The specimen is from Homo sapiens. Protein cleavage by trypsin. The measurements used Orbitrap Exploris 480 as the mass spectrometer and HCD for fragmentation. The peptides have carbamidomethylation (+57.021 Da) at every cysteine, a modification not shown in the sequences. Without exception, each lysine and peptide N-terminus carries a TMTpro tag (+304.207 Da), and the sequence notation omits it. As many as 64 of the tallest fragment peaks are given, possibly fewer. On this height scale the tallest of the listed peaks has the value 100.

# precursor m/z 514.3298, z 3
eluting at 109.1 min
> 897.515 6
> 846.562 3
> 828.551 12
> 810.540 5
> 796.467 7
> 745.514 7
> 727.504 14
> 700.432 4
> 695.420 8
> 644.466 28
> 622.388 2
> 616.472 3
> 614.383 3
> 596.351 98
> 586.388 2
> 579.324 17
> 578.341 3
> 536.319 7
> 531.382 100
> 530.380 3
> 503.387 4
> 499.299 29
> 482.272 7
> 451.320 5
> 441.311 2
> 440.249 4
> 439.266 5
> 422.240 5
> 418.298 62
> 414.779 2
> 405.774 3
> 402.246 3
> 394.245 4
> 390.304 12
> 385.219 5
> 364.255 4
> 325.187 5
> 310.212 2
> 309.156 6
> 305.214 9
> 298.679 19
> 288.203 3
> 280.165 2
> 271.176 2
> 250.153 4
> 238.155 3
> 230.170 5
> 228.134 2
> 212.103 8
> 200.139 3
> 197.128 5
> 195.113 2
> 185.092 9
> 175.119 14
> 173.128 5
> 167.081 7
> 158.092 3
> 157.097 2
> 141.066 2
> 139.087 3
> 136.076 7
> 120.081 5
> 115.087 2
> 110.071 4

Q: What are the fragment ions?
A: y1 +R (175.12), y2 +L (288.20), y3 +N (402.25), y4 +P (499.30), y4^2 (250.15), y5 +P (596.35), y5^2 (298.68), y6 +V (695.42), y7 +T (796.47), y8 +T (897.52), b1 +I (418.30), b2 +L (531.38), b3 +I (644.47), b4 +T (745.51), b5 +T (846.56), y1-17 (158.09), y2-17 (271.18), y3-17 (385.22), y4-17 (482.27), y5-17 (579.32), b4-18 (727.50), b5-18 (828.55), a1 (390.30), a2 (503.39), a3 (616.47), internal PP (195.11), internal VP (197.13), internal NL-28 (200.14), internal PN (212.10), internal NL (228.13), internal PPN (309.16), internal PNL (325.19), internal PPNL (422.24), intact tag (305.21)

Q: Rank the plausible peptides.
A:
* ILITTVPPNLR	99%